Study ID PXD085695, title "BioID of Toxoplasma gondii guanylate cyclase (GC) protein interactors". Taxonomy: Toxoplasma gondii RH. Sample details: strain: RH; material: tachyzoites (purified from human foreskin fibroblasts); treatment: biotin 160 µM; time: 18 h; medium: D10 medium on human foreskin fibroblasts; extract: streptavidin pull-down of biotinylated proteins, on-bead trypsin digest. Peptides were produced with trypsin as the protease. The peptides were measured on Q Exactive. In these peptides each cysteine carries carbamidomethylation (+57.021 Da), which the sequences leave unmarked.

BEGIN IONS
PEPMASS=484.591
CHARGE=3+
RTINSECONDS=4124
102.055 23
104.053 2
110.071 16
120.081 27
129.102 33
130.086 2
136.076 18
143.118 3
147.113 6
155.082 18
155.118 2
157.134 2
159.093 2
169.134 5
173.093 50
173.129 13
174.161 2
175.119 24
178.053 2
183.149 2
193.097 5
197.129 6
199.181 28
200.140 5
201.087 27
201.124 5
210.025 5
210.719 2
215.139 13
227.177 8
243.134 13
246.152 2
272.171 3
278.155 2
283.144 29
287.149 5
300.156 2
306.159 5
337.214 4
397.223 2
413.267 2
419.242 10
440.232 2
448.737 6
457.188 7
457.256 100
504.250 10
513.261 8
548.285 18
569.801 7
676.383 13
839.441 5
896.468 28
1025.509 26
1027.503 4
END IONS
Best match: AELIEGYKELMR
Certainty: 99%
Modified residues: none
Explained intensity: 42%
Cleavages seen: 10 of 11
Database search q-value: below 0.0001
Observed mass: 1450.751 Da
Order not fixed by the main ion series: A1-E2
Interpreted peaks:
| m/z | ion |
|---|---|
| 175.119 | y1 |
| 306.159 | y2 |
| 419.242 | y3 |
| 548.285 | y4 |
| 676.383 | y5 |
| 839.441 | y6 |
| 896.468 | y7 |
| 448.737 | y7++ |
| 1025.509 | y8 |
| 513.261 | y8++ |
| 569.801 | y9++ |
| 201.087 | b2 |
| 504.250 | y8-H2O++ |
| 173.093 | a2 |
| 300.156 | IEG internal |
| 102.055 | immonium E |
| 104.053 | immonium M |
| 136.076 | immonium Y |